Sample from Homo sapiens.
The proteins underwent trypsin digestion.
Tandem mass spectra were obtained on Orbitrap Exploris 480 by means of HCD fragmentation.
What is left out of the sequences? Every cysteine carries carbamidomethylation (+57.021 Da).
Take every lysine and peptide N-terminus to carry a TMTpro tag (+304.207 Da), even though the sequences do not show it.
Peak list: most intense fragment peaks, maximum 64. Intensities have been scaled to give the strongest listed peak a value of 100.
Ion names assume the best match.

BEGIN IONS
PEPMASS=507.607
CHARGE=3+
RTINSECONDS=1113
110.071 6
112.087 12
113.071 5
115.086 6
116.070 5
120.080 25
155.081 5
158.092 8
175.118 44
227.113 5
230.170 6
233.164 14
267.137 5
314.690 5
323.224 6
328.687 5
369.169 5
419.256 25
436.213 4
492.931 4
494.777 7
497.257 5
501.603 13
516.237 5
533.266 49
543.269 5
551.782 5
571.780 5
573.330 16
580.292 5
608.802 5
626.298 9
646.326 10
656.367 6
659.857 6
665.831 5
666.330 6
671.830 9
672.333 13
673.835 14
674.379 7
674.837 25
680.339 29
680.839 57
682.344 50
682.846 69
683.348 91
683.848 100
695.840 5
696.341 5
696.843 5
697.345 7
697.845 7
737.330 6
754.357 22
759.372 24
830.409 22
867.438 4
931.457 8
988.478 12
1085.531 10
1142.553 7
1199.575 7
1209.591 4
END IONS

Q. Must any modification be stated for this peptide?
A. No, none.

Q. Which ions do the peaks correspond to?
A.
| m/z | ion |
|---|---|
| 175.118 | y1 +R |
| 436.213 | y4 +SSS |
| 533.266 | y5 +P |
| 267.137 | y5++ |
| 551.782 | y11++ |
| 580.292 | y12++ +G |
| 419.256 | b2 +GG |
| 573.330 | b4 +PG |
| 674.379 | b5 +T |
| 494.777 | b8++ +ASR |
| 158.092 | y1-NH3 |
| 516.237 | y5-NH3 |
| 759.372 | y7-NH3 |
| 830.409 | y8-NH3 |
| 931.457 | y9-NH3 |
| 988.478 | y10-NH3 |
| 1085.531 | y11-NH3 |
| 543.269 | y11-NH3++ |
| 1142.553 | y12-NH3 |
| 571.780 | y12-NH3++ |
| 656.367 | b5-H2O |
| 501.603 | precursor-H2O+++ |
| 112.087 | immonium R-NH3 |

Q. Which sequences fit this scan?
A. GGPGTASRPSSSR
Certainty: confident